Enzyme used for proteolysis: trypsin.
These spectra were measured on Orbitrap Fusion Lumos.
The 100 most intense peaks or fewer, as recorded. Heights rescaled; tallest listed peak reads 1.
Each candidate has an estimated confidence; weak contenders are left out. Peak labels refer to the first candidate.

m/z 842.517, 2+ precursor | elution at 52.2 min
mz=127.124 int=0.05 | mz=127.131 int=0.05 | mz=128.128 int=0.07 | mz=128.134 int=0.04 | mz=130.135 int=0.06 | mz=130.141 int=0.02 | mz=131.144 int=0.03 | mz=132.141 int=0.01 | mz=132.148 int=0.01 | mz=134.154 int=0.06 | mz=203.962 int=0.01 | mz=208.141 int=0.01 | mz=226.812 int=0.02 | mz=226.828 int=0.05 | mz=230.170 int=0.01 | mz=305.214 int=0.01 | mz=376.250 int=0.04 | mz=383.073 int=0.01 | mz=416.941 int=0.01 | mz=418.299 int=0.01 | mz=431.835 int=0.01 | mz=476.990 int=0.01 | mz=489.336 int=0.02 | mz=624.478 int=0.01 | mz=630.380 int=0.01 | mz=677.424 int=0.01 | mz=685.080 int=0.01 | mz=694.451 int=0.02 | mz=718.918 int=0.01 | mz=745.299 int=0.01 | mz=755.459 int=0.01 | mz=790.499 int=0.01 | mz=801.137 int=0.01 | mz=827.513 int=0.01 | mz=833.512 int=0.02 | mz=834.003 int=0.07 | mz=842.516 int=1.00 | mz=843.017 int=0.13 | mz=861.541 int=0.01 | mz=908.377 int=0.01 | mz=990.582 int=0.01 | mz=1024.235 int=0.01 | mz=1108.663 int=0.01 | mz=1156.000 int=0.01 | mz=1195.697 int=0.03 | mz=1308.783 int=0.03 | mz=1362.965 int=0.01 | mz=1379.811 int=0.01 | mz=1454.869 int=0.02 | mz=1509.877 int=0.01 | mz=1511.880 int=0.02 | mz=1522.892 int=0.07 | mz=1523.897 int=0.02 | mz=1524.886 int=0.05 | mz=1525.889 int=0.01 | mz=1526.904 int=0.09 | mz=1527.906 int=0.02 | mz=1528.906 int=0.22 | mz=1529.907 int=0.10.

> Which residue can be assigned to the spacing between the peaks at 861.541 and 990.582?
The gap is 129.041, which matches glutamate (E), residue mass 129.043.

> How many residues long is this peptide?
The peptide has 10 residues.

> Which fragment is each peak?
694.451,y3
1108.663,y7
1195.697,y8
1308.783,y9
376.250,b1
489.336,b2
677.424,b4
790.499,b5
861.541,b6
990.582,b7
755.459,b9^2+
833.512,p-H2O^2+
834.003,p-NH3^2+
842.516,p^2+
305.214,cleaved tag
127.124,tag reporter
127.131,tag reporter
128.128,tag reporter
128.134,tag reporter
130.135,tag reporter
130.141,tag reporter
131.144,tag reporter
132.141,tag reporter
132.148,tag reporter
134.154,tag reporter
843.017,p^2+ M+1

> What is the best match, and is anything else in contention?
  [+304.2071]-AISTIAESK[+304.2071]R, probability 0.99

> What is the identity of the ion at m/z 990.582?
Peak m/z 990.582 -> b7: the first 7 residues (AISTIAE), charge 1+.

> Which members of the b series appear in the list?
b1, b2, b4, b5, b6, b7 and b9.